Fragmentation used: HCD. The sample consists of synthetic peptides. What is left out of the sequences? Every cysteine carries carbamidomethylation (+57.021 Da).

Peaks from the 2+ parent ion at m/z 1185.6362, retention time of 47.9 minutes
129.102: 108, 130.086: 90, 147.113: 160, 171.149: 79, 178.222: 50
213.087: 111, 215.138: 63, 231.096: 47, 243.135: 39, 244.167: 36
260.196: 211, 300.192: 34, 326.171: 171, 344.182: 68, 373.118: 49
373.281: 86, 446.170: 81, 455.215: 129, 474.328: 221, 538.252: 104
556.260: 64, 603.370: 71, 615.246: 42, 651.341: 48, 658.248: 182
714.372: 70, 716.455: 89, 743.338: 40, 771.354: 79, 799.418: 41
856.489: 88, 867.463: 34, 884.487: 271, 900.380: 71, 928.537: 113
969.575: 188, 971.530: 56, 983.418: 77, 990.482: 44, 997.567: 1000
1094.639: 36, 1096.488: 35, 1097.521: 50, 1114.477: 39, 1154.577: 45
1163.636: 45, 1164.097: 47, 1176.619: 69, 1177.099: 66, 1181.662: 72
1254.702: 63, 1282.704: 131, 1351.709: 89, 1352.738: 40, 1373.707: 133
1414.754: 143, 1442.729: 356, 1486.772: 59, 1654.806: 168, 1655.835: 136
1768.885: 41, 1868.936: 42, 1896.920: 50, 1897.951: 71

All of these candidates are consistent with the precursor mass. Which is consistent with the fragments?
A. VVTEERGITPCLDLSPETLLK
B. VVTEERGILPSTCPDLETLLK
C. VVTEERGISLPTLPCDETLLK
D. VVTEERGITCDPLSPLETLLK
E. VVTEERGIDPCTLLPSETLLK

B, namely VVTEERGILPSTCPDLETLLK. b and y ions with a match: 11 for A, 19 for B, 13 for C, 13 for D and 11 for E.

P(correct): 0.99
Annotation: 129.102: y1-H2O; 130.086: y1-NH3; 147.113: y1; 171.149: a2; 213.087: internal PD; 215.138: internal TL; 231.096: internal TE; 243.135: internal LE; 260.196: y2; 300.192: b3; 326.171: internal PDL; 344.182: internal LET; 373.118: internal CPD; 373.281: y3; 446.170: internal PSTC; 455.215: internal PDLE; 474.328: y4; 556.260: internal PDLET; 603.370: y5; 658.248: internal PSTCPD; 714.372: b6; 716.455: y6; 856.489: a8; 867.463: b8-NH3; 884.487: b8; 928.537: y8; 969.575: a9; 971.530: y17++; 990.482: b18-H2O++; 997.567: b9; 1163.636: b11-H2O; 1176.619: precursor-H2O++; 1181.662: b11; 1254.702: a12; 1282.704: b12; 1373.707: y12; 1442.729: b13; 1486.772: y13; 1654.806: b15; 1868.936: a17; 1896.920: b17